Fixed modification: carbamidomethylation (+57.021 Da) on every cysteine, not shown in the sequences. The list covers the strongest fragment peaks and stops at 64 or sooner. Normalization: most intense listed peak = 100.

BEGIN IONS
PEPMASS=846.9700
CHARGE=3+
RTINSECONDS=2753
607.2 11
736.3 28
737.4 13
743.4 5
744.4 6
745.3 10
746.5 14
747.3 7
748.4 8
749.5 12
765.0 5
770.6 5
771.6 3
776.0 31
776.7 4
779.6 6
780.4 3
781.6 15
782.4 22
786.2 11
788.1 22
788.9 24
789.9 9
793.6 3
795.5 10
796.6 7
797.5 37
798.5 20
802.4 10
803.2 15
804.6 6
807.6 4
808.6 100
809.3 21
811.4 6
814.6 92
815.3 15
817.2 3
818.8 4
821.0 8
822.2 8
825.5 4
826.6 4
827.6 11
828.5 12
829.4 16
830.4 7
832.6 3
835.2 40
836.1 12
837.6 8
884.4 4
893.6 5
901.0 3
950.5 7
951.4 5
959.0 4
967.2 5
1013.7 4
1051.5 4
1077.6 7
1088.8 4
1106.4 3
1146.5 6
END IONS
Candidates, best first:
#1 NDGVKES[+79.9663]S[+79.9663]ES[+79.9663]TNTTIEDEDTK	0.30
#2 NDGVKES[+79.9663]SES[+79.9663]T[+79.9663]NTTIEDEDTK	0.15
#3 NDGVKES[+79.9663]S[+79.9663]EST[+79.9663]NTTIEDEDTK	0.15
#4 NDGVKESS[+79.9663]ES[+79.9663]T[+79.9663]NTTIEDEDTK	0.15
#5 none of these	0.25
Measured neutral mass: 2537.888 Da
Marked peaks (top candidate): 607.2 = y5 | 736.3 = y6 +E | 950.5 = y8 +TI | 1051.5 = y9 +T | 809.3 = y20(3+) | 795.5 = b13(2+) | 746.5 = b13-98(2+) | 786.2 = b13-18(2+) | 814.6 = prec-98(3+) | 737.4 = y6 isotope | 951.4 = y8 isotope

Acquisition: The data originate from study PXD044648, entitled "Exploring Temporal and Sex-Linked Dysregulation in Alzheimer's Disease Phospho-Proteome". The sample material stems from Mus musculus. The sample: material: hippocampus; time: 9 months of age; extract: TiO2-enriched phosphopeptides. Proteins were cut into peptides with trypsin. The peptide ions were fragmented by CID; the mass spectrometer was LTQ Orbitrap Elite. Low-resolution MS/MS; allow 0.5 m/z on fragment masses.